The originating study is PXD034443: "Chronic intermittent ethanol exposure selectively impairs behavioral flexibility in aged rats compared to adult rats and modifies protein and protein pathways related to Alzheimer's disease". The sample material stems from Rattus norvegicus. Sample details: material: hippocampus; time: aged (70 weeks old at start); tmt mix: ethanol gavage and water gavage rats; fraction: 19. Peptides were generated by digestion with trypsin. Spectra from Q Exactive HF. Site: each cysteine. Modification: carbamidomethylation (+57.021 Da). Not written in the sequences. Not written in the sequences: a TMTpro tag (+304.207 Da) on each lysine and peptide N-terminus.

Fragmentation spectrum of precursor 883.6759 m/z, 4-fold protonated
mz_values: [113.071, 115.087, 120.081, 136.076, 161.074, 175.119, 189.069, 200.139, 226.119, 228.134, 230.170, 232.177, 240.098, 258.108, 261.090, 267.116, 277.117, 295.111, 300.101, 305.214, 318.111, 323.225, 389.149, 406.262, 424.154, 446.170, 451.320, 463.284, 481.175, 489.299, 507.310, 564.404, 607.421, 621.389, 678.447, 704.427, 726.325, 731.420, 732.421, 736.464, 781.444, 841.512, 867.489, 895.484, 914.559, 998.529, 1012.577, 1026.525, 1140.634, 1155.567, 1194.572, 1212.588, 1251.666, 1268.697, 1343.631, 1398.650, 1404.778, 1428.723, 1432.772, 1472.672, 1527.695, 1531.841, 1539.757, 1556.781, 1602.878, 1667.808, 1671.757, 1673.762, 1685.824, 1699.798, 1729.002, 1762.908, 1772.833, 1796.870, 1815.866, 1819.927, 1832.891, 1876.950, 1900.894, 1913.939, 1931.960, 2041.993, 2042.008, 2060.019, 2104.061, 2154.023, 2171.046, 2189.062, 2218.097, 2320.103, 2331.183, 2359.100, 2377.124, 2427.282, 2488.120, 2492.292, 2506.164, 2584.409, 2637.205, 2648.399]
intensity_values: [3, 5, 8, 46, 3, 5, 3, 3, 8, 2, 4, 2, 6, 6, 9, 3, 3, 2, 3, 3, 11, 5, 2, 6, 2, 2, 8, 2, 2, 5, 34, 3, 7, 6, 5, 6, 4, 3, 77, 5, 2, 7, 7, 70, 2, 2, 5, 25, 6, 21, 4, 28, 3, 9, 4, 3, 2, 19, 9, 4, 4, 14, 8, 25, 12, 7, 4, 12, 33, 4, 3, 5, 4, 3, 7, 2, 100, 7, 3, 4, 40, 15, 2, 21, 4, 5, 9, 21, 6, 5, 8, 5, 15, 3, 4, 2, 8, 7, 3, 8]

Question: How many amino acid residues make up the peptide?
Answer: The peptide is 23 residues long.

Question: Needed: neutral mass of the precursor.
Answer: Multiplying (m/z − 1.00728) by 4 gives a neutral mass of 3530.674 Da.

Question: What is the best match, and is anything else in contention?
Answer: TTPQYMEGMEQVFEQCQQFEEKR (prob. 99%)

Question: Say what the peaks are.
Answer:
- 120.081: immonium F
- 136.076: immonium Y
- 161.074: int(GM-CO)
- 175.119: y1
- 189.069: int(GM)
- 200.139: int(QV-CO)
- 226.119: int(PQ)
- 228.134: int(QV)
- 240.098: int(EQ-H2O)
- 258.108: int(EQ)
- 261.090: int(ME)
- 267.116: int(YM-CO)
- 277.117: int(FE)
- 295.111: int(YM)
- 300.101: int(MEG-H2O)
- 305.214: cleaved tag
- 318.111: int(MEG)
- 389.149: int(MEQ)
- 406.262: b1
- 424.154: int(YME)
- 446.170: int(GMEQ)
- 481.175: int(YMEG)
- 489.299: b2-H2O
- 507.310: b2
- 607.421: y2
- 704.427: a4
- 732.421: b4
- 736.464: y3
- 867.489: a5
- 895.484: b5
- 998.529: a6
- 1012.577: y5
- 1026.525: b6
- 1140.634: y6
- 1155.567: b7
- 1194.572: b8-H2O
- 1212.588: b8
- 1251.666: y7-NH3
- 1268.697: y7
- 1343.631: b9
- 1428.723: y8
- 1472.672: b10
- 1539.757: y9-NH3
- 1556.781: y9
- 1667.808: y10-H2O
- 1685.824: y10
- 1699.798: b12
- 1815.866: y11-NH3
- 1832.891: y11
- 1913.939: y12-H2O
- 1931.960: y12
- 2042.008: y13-H2O
- 2060.019: y13
- 2171.046: y14-H2O
- 2189.062: y14
- 2320.103: y15
- 2359.100: y16-H2O
- 2377.124: y16
- 2506.164: y17
- 2637.205: y18

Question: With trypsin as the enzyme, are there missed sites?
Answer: 1, on the C-terminal side of K22.

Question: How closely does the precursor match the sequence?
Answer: The expected m/z is 883.6764, making the error -0.6 ppm.